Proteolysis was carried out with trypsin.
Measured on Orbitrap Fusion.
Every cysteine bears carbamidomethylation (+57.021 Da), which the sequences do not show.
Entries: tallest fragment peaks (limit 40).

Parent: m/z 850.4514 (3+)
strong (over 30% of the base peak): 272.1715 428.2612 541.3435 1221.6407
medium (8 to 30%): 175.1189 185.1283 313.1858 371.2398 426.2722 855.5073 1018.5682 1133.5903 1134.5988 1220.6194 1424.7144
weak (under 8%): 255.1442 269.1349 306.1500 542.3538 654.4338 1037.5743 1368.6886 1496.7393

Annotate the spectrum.
| m/z | ion |
|---|---|
| 272.1715 | y2 |
| 428.2612 | y4 |
| 541.3435 | y5 |
| 1220.6194 | y11 |
| 855.5073 | y8 |
| 1424.7144 | y13 |
| 1018.5682 | y9 |
| 185.1283 | b2 |
| 1134.5988 | y10 M+1 |
| 1133.5903 | y10 |
| 371.2398 | y3 |
| 175.1189 | y1 |
| 426.2722 | b5 |
| 313.1858 | int(IGAA) |
| 255.1442 | y2-NH3 |
| 654.4338 | y6 |

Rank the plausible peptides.
ALIGAAGNTLTAAGFSDYSNLLGVPR (prob. 99%)

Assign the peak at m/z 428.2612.
Peak at m/z 428.2612, assigned y4: the last 4 residues (GVPR), charge 1+.